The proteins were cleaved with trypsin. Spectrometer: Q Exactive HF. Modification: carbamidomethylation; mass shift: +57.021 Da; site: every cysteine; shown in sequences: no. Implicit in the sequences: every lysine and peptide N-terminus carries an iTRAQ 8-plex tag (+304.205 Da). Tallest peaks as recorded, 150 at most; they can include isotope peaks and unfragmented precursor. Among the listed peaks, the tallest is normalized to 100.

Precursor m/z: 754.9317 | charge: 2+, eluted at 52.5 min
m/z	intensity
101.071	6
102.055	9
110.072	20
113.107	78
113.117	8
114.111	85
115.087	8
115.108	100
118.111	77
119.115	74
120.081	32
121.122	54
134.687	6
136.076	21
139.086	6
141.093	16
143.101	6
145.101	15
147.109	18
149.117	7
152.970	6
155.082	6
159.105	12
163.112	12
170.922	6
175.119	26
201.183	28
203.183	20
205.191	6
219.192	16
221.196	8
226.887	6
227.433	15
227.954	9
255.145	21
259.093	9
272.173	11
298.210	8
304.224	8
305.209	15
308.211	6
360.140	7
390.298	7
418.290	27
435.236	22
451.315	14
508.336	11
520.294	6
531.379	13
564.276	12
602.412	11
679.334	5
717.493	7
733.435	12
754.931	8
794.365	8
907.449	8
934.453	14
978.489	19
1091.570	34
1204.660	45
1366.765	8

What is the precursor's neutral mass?
M = (m/z − 1.00728) × 2 = 1507.849 Da.

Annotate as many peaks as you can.
102.055 E immonium, 113.107 reporter ion, 113.117 reporter ion, 114.111 reporter ion, 115.108 reporter ion, 118.111 reporter ion, 119.115 reporter ion, 121.122 reporter ion, 136.076 Y immonium, 175.119 y1, 255.145 y2-NH3, 272.173 y2, 298.210 internal LAI, 305.209 intact tag, 360.140 internal TEE, 390.298 a1, 418.290 b1, 435.236 y3, 531.379 b2, 564.276 y4, 602.412 b3, 754.931 precursor²⁺, 794.365 y6, 907.449 y7, 978.489 y8, 1091.570 y9

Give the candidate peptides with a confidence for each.
ILAITEEYPR
Estimated confidence: 99%
Other candidates: none